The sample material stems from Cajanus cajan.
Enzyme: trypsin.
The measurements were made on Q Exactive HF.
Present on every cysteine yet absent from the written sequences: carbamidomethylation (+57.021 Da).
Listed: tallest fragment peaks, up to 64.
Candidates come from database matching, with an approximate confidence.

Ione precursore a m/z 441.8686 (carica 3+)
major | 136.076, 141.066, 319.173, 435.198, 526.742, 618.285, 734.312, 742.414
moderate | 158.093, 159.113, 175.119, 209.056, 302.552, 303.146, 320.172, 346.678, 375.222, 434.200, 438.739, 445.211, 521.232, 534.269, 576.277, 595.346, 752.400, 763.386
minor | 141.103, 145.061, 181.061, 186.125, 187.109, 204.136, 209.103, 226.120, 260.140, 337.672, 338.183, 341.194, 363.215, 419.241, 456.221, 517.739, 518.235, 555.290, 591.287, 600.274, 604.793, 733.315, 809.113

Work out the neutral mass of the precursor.
That works out to 1322.584 Da: (m/z − 1.00728) × 3.

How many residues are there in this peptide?
Peptide length = 12 residues.

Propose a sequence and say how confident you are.
1) DGVYRDPSDSGR (0.99)

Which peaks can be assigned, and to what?
175.12 (y_1) | 319.17 (y_3) | 434.20 (y_4) | 521.23 (y_5) | 618.29 (y_6) | 733.32 (y_7) | 445.21 (y_8++) | 526.74 (y_9++) | 576.28 (y_10++) | 604.79 (y_11++) | 591.29 (b_5) | 158.09 (y_1-NH3) | 600.27 (y_6-H2O) | 517.74 (y_9-H2O++) | 145.06 (a_2) | 320.17 (int(YR)) | 419.24 (int(VYR)) | 435.20 (int(YRD)) | 456.22 (int(RDPS)) | 534.27 (int(VYRD)) | 136.08 (imm Y)

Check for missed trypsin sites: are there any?
1; cleavage was missed after R5.